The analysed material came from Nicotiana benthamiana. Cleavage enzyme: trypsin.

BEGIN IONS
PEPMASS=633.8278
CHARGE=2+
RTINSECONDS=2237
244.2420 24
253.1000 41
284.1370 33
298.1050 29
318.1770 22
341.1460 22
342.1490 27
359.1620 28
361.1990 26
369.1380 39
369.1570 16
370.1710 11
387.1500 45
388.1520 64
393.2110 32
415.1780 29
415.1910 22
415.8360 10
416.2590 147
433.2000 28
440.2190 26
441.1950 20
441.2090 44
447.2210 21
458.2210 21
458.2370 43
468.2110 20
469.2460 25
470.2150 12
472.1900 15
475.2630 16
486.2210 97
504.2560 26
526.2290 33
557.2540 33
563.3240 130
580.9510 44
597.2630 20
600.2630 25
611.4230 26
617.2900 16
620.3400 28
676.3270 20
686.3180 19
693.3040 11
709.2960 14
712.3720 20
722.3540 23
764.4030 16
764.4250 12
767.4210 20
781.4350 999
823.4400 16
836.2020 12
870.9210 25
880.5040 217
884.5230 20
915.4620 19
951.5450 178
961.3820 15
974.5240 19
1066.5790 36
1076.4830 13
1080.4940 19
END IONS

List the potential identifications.
EADAVFAFQLR, confident, 99%

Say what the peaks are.
y3 = 416.2590, y4 = 563.3240, y6 = 781.4350, y7 = 880.5040, y8 = 951.5450, y9 = 1066.5790, b4 = 387.1500, b5 = 486.2210, y6-NH3 = 764.4030, b3-H2O = 298.1050, b4-H2O = 369.1380, b5-H2O = 468.2110, b7-H2O = 686.3180, a5 = 458.2210

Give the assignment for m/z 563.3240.
m/z 563.3240 corresponds to y4, i.e. the last 4 residues (FQLR), charge 1+.

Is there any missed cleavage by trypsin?
There are none.

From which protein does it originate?
sulfate adenylyltransferase (LOC104213769, A0A1U7VIE0, Nicotiana sylvestris), residues 263 to 273 (shared; other genes: 2).